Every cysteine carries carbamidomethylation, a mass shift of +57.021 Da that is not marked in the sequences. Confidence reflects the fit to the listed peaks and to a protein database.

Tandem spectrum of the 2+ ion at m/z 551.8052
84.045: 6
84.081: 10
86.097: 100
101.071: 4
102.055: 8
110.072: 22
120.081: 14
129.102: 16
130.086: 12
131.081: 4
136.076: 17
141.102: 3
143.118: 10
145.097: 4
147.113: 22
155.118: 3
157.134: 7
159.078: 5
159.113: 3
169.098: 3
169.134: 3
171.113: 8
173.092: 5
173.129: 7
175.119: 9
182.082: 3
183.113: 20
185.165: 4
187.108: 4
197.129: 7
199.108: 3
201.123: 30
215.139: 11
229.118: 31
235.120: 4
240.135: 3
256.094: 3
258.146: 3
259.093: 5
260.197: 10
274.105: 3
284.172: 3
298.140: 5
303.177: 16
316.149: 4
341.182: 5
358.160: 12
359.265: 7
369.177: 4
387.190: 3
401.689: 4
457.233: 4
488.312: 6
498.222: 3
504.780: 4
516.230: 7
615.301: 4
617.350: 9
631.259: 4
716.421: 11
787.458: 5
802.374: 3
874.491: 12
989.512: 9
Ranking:
1) DLASVEN(deam)LLK (low)
2) DLSAVEN(deam)LLK (low)
Measured neutral mass: 1101.596 Da
Fragment matches (top candidate):
* 84.045 = imm(E-H2O)
* 84.081 = imm(K-NH3)
* 86.097 = imm(L/I)
* 102.055 = imm(E)
* 129.102 = y1-H2O
* 130.086 = y1-NH3
* 131.081 = int(AS-CO)
* 147.113 = y1
* 159.078 = int(AS)
* 159.113 = int(SV-CO)
* 169.098 = int(SV-H2O)
* 187.108 = int(SV)
* 201.123 = a2
* 229.118 = b2
* 240.135 = int(ASV-H2O)
* 258.146 = int(ASV)
* 260.197 = y2
* 298.140 = int(SVE-H2O)
* 316.149 = int(SVE)
* 358.160 = int(EN(deam)L)
* 369.177 = b4-H2O
* 387.190 = b4
* 457.233 = int(VEN(deam)L)
* 488.312 = y4
* 615.301 = b6
* 617.350 = y5
* 716.421 = y6
* 874.491 = y8

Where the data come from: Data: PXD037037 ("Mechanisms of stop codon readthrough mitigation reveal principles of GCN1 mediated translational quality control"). Species listed for the study: Caenorhabditis elegans and Homo sapiens. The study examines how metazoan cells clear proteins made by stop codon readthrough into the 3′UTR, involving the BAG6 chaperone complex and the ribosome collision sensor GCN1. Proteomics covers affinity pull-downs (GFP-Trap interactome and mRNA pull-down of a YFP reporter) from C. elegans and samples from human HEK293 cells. For digestion, trypsin was used. Peptides were fragmented with HCD and the spectra were recorded on Q Exactive HF.